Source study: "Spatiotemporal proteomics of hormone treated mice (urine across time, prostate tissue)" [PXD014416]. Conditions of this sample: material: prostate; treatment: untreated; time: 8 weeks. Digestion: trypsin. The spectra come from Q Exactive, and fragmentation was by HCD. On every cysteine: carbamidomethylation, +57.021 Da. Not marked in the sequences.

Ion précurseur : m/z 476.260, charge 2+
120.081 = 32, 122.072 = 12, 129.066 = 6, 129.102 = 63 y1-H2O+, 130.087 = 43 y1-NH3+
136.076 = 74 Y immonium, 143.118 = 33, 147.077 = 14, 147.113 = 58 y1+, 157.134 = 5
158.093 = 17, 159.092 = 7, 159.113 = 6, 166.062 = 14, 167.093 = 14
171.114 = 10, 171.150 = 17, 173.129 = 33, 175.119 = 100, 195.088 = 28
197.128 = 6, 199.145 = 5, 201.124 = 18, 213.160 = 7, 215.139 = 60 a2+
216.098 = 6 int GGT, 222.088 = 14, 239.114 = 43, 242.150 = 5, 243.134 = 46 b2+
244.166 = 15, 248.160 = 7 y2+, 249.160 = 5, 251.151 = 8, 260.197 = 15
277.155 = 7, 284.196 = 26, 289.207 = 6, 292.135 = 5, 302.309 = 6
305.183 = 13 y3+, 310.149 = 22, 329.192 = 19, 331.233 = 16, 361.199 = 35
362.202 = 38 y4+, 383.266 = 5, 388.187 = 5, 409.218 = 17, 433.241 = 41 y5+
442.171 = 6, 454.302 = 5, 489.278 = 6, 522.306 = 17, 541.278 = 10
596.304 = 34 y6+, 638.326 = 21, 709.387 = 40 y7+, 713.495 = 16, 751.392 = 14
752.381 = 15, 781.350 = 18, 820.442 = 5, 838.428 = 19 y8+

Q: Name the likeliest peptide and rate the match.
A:
1. IELYAGGTK, probability 99%